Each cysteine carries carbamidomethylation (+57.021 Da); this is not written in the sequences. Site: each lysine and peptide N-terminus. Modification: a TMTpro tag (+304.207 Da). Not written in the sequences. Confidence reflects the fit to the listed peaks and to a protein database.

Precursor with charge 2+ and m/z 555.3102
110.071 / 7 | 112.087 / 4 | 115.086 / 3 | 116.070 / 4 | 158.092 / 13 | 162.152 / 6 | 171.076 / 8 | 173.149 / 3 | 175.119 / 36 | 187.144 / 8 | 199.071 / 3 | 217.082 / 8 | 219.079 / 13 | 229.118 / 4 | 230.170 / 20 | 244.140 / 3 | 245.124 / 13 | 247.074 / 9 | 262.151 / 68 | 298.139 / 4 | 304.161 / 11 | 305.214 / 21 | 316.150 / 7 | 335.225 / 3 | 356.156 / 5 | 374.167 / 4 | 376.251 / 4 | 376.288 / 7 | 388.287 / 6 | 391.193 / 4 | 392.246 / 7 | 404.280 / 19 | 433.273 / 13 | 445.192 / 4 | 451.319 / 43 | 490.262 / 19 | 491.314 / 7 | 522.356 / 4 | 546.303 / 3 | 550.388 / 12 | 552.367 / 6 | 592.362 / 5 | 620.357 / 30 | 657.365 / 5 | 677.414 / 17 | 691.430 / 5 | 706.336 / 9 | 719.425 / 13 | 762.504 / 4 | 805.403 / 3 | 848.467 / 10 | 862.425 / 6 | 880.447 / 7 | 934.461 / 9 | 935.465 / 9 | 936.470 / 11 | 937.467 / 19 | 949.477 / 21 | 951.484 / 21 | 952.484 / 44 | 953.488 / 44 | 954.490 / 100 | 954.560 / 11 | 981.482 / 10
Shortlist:
* VSEVESR - very strong
Molecular formula: C40[13C]7H81N11[15N]2O17 | Theoretical neutral mass: 1108.6049 Da | Share of listed intensity explained: 36% | Bond coverage: 6 of 6 | Protein match: Exportin-4 (Xpo4, Q9ESJ0) | Position in protein: 614-620 | Protein's organism: Mus musculus | Neutral mass: 1108.606 Da
Peak identities:
262.151: y2
175.119: y1
620.357: b3
305.214: cleaved tag
490.262: y4
404.280: b1
245.124: y2-NH3
719.425: b4
158.092: y1-NH3
848.467: b5
706.336: y6
316.150: internal SEV
491.314: b2
376.288: a1
592.362: a3
691.430: a4
112.087: imm. R-NH3
391.193: y3
374.167: y3-NH3
445.192: internal SEVE
298.139: internal SEV-H2O
546.303: prec-H2O²⁺
244.140: y2-H2O

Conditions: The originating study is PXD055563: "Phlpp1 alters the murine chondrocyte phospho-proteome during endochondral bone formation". Origin (species): Mus musculus. Sample conditions: material: chondrocytes; extract: total protein (unenriched); fraction: 02. Peptides were generated by digestion with trypsin. Analysis was carried out on Orbitrap Fusion Lumos.